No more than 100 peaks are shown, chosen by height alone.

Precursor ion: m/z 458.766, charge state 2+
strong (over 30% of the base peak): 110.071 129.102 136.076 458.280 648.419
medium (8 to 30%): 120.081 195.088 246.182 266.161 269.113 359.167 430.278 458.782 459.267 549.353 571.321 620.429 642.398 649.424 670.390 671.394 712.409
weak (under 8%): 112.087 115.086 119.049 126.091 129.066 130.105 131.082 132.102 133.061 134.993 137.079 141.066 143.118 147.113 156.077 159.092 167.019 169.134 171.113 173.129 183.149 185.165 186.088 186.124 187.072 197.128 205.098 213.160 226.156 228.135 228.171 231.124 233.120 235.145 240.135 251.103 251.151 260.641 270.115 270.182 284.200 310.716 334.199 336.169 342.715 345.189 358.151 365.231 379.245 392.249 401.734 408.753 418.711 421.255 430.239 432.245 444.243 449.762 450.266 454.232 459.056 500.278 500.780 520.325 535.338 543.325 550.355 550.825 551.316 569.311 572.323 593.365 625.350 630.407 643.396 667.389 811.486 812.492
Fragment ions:
269.113	y2
266.161	b2
379.245	b3
549.353	b5
648.419	b6
811.486	b7
251.103	y2-18
630.407	b6-18
449.762	precursor-18^2
270.182	GLV internal
421.255	HIGL internal
110.071	imm. H
136.076	imm. Y
137.079	imm. Y+i
270.115	y2+i
450.266	precursor-18^2+i
550.355	b5+i
649.424	b6+i
812.492	b7+i
Putative peptide: KHIGLVYS
Chance of being right: 98%
PTMs: none
Matched intensity: 35%
Bonds covered: 5 of 7
Protein: Proteasome subunit alpha type-2 (PSMA2, P25787)
Residues whose order the peaks leave open: K1-H2, G4-L5

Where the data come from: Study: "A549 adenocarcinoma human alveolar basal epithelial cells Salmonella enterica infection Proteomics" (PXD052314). The study covers Escherichia coli and Homo sapiens. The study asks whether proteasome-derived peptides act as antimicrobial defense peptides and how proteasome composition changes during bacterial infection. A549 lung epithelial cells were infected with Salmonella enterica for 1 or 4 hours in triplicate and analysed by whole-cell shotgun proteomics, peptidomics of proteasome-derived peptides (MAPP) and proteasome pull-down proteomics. Experimental condition: strain: A549; material: cells. There was no protease digestion in this experiment. Run on Orbitrap Exploris 480, fragmented with HCD.